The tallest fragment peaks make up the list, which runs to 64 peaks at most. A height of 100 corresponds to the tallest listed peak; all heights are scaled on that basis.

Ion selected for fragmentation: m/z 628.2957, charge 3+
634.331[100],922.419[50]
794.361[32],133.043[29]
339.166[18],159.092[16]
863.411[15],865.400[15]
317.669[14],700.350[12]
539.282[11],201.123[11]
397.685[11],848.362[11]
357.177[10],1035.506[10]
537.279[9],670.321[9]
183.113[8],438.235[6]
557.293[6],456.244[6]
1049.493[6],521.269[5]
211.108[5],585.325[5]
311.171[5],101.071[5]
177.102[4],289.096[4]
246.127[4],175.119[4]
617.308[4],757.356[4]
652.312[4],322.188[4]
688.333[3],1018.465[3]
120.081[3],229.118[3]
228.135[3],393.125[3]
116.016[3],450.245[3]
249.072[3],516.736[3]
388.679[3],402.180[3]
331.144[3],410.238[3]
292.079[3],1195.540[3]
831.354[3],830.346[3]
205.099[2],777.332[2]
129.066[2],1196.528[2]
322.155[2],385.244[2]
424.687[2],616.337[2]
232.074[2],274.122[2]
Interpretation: EVQVTMC(cam)IGAC(cam)PSQFR
Conf.: very strong
PTMs: carbamidomethylation on C7 and carbamidomethylation on C11; Elemental formula: C78H127N23O25S3; Cleavages seen: 14 of 15; Protein match: Growth/differentiation factor 15 (GDF15, Q99988); Protein positions: 234-249; Protein's organism: Homo sapiens; Residues the ladder does not order: E1-V2
Explained peaks:
y1: 175.119
y2: 322.188
y3: 450.245
y4: 537.279
y5: 634.331
y5++: 317.669
y6: 794.361
y6++: 397.685
y7: 865.400
y8: 922.419
y9: 1035.506
y10: 1195.540
b2: 229.118
b3: 357.177
b4: 456.244
b5: 557.293
b6: 688.333
b7: 848.362
b9: 1018.465
y5-NH3: 617.308
y6-NH3: 777.332
y6-H2O++: 388.679
y7-NH3++: 424.687
b2-H2O: 211.108
b3-H2O: 339.166
b4-H2O: 438.235
b5-H2O: 539.282
b6-H2O: 670.321
b7-H2O: 830.346
a2: 201.123
internal GA: 129.066
internal VQ: 228.135
internal AC(cam): 232.074
internal C(cam)I-CO: 246.127
internal C(cam)I: 274.122
internal GAC(cam): 289.096
internal MC(cam): 292.079
internal C(cam)IG: 331.144
internal TMC(cam): 393.125
internal C(cam)IGA: 402.180
imm Q: 101.071
imm F: 120.081
imm C(cam): 133.043
b7-H2O isotope: 831.354

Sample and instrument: Species sampled: Homo sapiens. Digestion: trypsin. Fragmented using HCD.